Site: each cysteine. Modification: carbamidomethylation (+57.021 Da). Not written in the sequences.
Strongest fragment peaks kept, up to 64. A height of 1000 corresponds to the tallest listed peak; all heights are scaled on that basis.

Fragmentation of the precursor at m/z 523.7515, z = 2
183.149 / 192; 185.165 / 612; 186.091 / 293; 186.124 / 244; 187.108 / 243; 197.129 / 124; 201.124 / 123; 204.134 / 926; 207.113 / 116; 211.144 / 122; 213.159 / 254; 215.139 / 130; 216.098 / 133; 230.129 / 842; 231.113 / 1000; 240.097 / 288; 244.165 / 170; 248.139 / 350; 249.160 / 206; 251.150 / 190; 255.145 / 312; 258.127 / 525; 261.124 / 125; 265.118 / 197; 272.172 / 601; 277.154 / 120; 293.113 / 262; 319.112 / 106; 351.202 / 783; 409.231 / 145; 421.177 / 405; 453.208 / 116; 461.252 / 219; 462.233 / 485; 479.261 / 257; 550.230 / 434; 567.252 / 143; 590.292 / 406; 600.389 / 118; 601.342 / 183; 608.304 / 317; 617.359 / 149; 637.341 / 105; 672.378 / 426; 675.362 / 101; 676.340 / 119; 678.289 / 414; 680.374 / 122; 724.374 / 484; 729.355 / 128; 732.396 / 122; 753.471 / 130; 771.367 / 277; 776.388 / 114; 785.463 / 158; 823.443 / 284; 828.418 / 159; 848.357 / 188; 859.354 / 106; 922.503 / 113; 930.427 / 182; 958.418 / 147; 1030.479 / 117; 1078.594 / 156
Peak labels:
| m/z | ion |
|---|---|
| 186.124 | y2-H2O |
| 187.108 | y2-NH3 |
| 204.134 | y2 |
| 248.139 | a2 |
| 258.127 | b2-H2O |
| 351.202 | y3 |
| 461.252 | y4-H2O |
| 462.233 | y4-NH3 |
| 479.261 | y4 |
| 550.230 | b4-H2O |
| 590.292 | y5-H2O |
| 608.304 | y5 |
| 678.289 | b5-H2O |
| 771.367 | y6 |
Ranking:
1. QFYEQFGK [almost certain]
PTMs: none; Formula: C50H67N11O14; Calculated monoisotopic mass: 1045.4869 Da; Share of listed intensity explained: 34%; Bonds covered: 5 of 7; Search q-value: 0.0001; Source protein: Heat shock protein 83-1 (LMXM_32_0312, E9B3L2); Residues: 408-415; Species: Leishmania mexicana; Order taken from the database: Q1-F2, G7-K8

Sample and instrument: The material is from Leishmania mexicana MHOM/GT/2001/U1103. Digestion protease: trypsin. Run on Q Exactive, fragmented with HCD.